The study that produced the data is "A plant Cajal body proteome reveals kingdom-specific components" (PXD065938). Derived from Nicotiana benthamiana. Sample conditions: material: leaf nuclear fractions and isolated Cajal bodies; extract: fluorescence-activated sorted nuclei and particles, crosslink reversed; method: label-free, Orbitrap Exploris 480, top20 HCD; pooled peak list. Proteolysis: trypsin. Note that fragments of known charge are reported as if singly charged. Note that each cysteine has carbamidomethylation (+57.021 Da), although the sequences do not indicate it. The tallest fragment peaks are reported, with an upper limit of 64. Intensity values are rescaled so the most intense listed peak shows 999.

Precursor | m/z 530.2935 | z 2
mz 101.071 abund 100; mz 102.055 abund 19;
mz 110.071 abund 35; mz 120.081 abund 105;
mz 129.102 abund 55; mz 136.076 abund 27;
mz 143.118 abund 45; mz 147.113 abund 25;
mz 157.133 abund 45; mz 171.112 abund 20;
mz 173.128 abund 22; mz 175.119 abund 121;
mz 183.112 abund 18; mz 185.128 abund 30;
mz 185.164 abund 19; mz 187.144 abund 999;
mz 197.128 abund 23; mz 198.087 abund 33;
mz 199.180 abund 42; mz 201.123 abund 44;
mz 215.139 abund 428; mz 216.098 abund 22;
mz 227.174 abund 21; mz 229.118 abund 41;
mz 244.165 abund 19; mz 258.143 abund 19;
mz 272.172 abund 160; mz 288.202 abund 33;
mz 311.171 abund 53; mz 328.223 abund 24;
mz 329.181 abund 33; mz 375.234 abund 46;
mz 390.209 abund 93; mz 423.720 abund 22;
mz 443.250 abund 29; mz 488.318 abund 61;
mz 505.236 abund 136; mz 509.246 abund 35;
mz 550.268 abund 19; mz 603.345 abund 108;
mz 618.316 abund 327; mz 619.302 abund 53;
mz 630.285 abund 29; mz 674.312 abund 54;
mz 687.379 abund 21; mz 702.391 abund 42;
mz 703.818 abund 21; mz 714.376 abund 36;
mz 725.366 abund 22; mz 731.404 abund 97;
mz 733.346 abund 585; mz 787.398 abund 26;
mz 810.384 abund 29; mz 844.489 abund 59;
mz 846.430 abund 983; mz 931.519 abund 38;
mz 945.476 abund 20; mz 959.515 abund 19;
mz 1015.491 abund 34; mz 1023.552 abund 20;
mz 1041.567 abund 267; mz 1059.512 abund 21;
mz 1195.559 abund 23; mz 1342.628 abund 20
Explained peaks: 101.071: a1, 175.119: y1, 198.087: b2-18, 216.098: b2, 288.202: y2, 311.171: b3-18, 329.181: b3, 375.234: y3, 488.318: y4, 603.345: y5, 714.376: y6-17, 731.404: y6, 844.489: y7, 931.519: y8
Peptide call: QSLQDLSLR (very likely, 90%)
Chemical formula: C44H78N14O16; Theoretical neutral mass: 1058.5720 Da; Error: +0.4 ppm; Matched intensity: 14%; Cleavages seen: 8 of 8; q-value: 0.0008; Precursor neutral mass: 1058.572 Da